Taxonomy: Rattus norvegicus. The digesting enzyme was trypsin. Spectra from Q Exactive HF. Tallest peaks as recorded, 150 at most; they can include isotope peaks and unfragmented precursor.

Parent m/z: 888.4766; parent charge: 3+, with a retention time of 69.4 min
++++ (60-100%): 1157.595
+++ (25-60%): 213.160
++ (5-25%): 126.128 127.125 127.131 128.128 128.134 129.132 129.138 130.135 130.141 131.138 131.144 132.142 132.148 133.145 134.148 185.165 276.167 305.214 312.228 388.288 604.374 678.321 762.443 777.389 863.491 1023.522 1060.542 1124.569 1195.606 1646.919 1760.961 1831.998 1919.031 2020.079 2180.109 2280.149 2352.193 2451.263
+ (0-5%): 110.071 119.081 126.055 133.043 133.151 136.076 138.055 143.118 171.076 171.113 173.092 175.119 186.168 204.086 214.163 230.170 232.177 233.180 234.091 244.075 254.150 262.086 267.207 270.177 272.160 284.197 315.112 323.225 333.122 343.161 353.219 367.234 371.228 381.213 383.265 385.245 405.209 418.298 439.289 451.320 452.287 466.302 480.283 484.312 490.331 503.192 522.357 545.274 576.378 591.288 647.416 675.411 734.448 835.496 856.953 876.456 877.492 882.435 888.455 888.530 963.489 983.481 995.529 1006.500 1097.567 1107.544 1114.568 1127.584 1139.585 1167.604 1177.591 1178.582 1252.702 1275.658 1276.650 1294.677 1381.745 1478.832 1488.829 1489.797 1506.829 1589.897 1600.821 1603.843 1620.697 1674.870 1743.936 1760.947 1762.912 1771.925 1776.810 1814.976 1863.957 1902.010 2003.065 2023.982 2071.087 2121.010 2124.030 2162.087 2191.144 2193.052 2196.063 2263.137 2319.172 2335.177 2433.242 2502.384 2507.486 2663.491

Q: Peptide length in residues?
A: The peptide has 22 residues.

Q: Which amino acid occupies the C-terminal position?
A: Residue: arginine (R).

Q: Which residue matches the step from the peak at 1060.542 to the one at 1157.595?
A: The separation is 97.053, consistent with proline (P) at residue mass 97.053.

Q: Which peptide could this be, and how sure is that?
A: VLVATC(cam)TSANGK(tmtpro)PPSVVSWETR 0.99

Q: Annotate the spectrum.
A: 1157.595 (y10), 213.160 (b2), 185.165 (a2), 2352.193 (y19), 1060.542 (y9), 2180.109 (y17), 1919.031 (y15), 1646.919 (y12), 131.138 (tag reporter), 129.132 (tag reporter), 126.128 (tag reporter), 2020.079 (y16), 127.131 (tag reporter), 1760.961 (y13), 128.134 (tag reporter), 132.148 (tag reporter), 131.144 (tag reporter), 127.125 (tag reporter), 129.138 (tag reporter), 128.128 (tag reporter), 132.142 (tag reporter), 130.141 (tag reporter), 312.228 (b3), 1831.998 (y14), 678.321 (y5), 130.135 (tag reporter), 305.214 (whole tag), 777.389 (y6), 134.148 (tag reporter), 133.145 (tag reporter), 2451.263 (y20), 276.167 (y2), 604.374 (int NGK(tmtpro)), 1589.897 (y11), 133.151 (tag reporter), 2335.177 (y19-NH3), 2263.137 (y18-H2O), 963.489 (y8), 675.411 (int ANGK(tmtpro)), 2162.087 (y17-H2O), 490.331 (int GK(tmtpro)), 175.119 (y1), 171.113 (int VA), 254.150 (int VAT-H2O), 383.265 (b4), 214.163 (b2 isotope), 262.086 (int TC(cam)), 480.283 (int PPSVV), 2433.242 (y20-H2O), 284.197 (int LVA), 272.160 (int VAT), 1506.829 (b12), 1489.797 (b12-NH3), 591.288 (y4), 876.456 (y7), 1902.010 (y15-NH3), 1743.936 (y13-NH3), 385.245 (int LVAT), 1139.585 (y10-H2O), 1167.604 (y19-H2O++), 186.168 (a2 isotope), 405.209 (y3), 381.213 (int PPSV), 133.043 (imm(C(cam))), 2003.065 (y16-NH3), 315.112 (int ATC(cam)-H2O), 466.302 (b5-H2O), 143.118 (int VA-CO), 173.092 (int AT), 1814.976 (y14-NH3), 484.312 (b5), 333.122 (int ATC(cam)), 234.091 (int TC(cam)-CO), 1478.832 (a12), 244.075 (int TC(cam)-H2O), 1488.829 (b12-H2O)

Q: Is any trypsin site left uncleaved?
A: None.

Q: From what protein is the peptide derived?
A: Nectin-1 (Nectin1, A6J3U6), residues 167 to 188 (not unique: other genes encoding it, 1).